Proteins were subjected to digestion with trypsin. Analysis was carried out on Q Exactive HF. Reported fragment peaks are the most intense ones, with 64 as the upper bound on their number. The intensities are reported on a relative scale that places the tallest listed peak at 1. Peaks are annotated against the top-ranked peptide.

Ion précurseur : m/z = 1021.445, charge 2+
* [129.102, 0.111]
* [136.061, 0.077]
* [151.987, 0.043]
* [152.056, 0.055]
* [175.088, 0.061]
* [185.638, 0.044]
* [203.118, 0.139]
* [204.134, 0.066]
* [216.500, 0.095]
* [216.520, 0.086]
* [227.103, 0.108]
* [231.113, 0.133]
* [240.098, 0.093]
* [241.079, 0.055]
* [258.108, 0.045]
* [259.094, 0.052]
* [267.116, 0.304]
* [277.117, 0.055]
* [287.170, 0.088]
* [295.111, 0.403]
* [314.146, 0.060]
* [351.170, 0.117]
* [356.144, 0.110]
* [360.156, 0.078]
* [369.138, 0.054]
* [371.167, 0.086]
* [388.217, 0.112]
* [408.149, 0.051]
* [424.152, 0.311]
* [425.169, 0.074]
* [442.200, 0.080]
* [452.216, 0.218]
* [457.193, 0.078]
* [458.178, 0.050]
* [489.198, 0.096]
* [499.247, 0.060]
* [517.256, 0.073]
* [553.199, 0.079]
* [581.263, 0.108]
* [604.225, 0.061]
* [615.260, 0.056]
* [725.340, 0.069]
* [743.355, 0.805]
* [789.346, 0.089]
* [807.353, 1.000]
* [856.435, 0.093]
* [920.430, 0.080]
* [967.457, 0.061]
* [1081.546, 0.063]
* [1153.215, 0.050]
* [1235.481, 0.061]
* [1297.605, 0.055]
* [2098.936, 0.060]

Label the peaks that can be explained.
204.134 y2 +GK, 351.170 y3 +M(ox), 452.216 y4 +T, 581.263 y5 +E, 807.353 y7 +PE, 920.430 y8 +I, 295.111 b2 +M(ox)F, 424.152 b3 +E, 553.199 b4 +E, 129.102 y1-H2O, 287.170 y3-CH4SO, 388.217 y4-CH4SO, 743.355 y7-CH4SO, 789.346 y7-H2O, 856.435 y8-CH4SO, 231.113 b2-CH4SO, 360.156 b3-CH4SO, 489.198 b4-CH4SO, 267.116 a2, 227.103 int PE, 240.098 int EQ-H2O, 258.108 int EQ, 259.094 int EE, 277.117 int FE, 314.146 int QAN, 356.144 int PEE, 371.167 int NQQ, 457.193 int PEET, 604.225 int PEETM(ox)

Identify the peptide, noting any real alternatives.
M(ox)FEEQANQQIPEETM(ox)GK (confidence 99%)

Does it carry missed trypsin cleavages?
None present.

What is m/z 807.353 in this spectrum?
The m/z 807.353 peak is y7, meaning the last 7 residues (PEETMGK), charge 1+.